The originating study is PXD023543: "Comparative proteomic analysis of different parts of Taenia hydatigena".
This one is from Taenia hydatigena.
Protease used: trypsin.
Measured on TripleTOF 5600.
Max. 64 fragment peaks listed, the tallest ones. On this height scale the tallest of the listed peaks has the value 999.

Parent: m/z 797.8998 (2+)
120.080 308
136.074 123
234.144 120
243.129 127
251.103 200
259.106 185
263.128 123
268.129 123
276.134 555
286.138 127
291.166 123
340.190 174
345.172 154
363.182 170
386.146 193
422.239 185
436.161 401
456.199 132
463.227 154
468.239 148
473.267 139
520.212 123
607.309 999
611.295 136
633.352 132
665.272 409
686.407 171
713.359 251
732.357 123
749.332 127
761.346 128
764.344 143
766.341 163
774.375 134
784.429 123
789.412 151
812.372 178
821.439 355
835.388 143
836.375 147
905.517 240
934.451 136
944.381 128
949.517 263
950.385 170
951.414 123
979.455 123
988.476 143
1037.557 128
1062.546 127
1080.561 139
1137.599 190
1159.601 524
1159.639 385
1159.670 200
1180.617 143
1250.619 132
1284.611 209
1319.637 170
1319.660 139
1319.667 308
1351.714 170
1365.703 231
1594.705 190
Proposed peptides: {"FQC[+57.0215]PQLTLPFESK": "99%"}
Modifications: carbamidomethylation on C3 | Calculated mass: 1593.7861 Da | Error: -0.7 ppm
Assigned peaks:
607.309,y5
276.134,b2
436.161,b3
1159.639,y10
821.439,y7
1319.667,y11
120.080,F immonium
386.146,QC[+57.0215]P internal
259.106,b2-NH3
363.182,y3
345.172,y3-H2O
988.476,b8
774.375,b6
234.144,y2